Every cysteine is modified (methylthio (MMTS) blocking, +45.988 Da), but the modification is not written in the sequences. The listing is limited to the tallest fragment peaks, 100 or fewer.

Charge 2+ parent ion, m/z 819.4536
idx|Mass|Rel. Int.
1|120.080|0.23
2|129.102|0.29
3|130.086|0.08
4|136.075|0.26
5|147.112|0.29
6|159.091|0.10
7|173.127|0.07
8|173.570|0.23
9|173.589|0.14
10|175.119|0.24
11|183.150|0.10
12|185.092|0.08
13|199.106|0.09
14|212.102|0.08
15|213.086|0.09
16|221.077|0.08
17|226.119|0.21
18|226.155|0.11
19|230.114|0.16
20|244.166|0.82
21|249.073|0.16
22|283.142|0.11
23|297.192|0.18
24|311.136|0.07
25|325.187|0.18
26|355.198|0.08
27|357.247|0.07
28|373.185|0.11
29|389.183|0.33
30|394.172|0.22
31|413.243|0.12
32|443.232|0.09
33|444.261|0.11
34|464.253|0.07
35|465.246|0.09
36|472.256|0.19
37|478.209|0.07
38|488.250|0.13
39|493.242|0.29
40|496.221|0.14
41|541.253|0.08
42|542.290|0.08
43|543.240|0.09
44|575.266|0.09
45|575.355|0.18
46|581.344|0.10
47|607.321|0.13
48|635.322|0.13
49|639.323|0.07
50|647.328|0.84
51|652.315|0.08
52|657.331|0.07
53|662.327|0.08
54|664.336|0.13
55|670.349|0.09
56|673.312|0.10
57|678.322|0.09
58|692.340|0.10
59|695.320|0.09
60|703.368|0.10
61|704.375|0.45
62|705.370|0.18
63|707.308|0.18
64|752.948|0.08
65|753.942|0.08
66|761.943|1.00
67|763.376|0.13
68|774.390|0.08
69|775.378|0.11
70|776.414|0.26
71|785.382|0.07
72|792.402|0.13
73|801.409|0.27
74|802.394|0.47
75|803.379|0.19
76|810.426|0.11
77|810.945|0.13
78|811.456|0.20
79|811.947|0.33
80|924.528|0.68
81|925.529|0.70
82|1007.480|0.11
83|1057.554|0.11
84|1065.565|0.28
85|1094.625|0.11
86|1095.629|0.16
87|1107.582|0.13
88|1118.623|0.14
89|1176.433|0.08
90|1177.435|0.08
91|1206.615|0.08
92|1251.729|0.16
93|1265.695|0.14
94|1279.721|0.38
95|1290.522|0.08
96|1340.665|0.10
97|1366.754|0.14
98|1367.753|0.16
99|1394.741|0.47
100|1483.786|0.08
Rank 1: DPVLRPGVLGNFEPK (99%)
Modified residues: none
Calculated mass: 1636.8937 Da
Precursor mass error: -0.6 ppm
Cleavages seen: 7 of 14
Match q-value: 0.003
From protein: N-acetylgalactosaminyltransferase 7 (Galnt7, Q80VA0)
Protein positions: 124-138
Species: Mus musculus
Order not fixed by the main ion series: V3-R5, P6-N11
Annotated peaks: 147.112 -> y1 | 244.166 -> y2 | 1057.554 -> y10 | 761.943 -> y14^2 | 213.086 -> b2 | 581.344 -> b5 | 1118.623 -> b11 | 1265.695 -> b12 | 1394.741 -> b13 | 129.102 -> y1-H2O | 130.086 -> y1-NH3 | 226.155 -> y2-H2O | 355.198 -> y3-H2O | 185.092 -> a2 | 810.945 -> precursor-NH3^2 | 120.080 -> imm(F)

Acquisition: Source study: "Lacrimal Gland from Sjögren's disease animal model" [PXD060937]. Organism: Mus musculus. Peptides were generated by digestion with trypsin. Spectra from Orbitrap Fusion ETD, fragmentation method HCD.